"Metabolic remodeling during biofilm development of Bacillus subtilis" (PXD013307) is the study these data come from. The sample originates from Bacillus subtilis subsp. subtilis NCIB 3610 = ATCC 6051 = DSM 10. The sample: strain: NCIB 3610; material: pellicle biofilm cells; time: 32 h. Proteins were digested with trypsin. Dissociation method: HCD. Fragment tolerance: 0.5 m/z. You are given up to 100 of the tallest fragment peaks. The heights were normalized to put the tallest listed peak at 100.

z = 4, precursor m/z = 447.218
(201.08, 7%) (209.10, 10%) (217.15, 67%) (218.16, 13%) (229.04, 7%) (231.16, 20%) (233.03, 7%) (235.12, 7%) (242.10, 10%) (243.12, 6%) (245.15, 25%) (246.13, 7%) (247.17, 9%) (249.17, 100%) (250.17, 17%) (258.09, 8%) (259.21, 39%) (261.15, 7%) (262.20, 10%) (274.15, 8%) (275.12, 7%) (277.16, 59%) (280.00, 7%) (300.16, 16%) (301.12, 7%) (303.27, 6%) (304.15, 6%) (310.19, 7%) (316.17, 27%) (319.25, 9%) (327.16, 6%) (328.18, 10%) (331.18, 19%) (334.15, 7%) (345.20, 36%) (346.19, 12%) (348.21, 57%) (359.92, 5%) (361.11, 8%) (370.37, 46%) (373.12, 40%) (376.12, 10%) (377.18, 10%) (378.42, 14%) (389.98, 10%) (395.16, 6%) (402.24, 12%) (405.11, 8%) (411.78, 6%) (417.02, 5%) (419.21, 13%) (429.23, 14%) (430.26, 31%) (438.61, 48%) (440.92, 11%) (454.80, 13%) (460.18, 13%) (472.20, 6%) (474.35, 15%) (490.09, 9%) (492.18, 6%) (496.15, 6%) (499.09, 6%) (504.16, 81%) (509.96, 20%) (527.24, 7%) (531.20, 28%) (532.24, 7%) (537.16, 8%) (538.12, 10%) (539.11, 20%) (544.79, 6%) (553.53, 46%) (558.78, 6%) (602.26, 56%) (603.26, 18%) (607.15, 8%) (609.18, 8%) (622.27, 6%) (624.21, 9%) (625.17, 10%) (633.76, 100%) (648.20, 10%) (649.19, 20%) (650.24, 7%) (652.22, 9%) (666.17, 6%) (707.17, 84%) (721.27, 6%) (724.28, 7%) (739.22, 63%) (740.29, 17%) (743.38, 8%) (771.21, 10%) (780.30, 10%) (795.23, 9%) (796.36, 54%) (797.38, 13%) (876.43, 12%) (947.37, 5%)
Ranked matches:
1) IYPFC[+57.0215]SAAHHAADAVR 0.99
PTMs: carbamidomethylation on C5 | Share of listed intensity explained: 43% | Bond coverage: 13 of 15 | Source protein: Uncharacterized protein YxeQ (yxeQ, P54956) | Location: 267-282 | Protein's organism: Bacillus subtilis
Fragment annotation: y12^2 at 633.76; a2 at 249.17; y13^2 at 707.17; y7 at 739.22; b2 at 277.16; y6 at 602.26; y8^2 at 438.61; y7^2 at 370.37; y11^2 at 553.53; y3 at 345.20; y5 at 531.20; y10^2 at 509.96; y6 M+1 at 603.26; y7 M+1 at 740.29; y9^2 at 474.35; y4 at 460.18; y8 at 876.43; y3-NH3 at 328.18; y2 at 274.15; y5 M+1 at 532.24; y3-H2O at 327.16; y9 at 947.37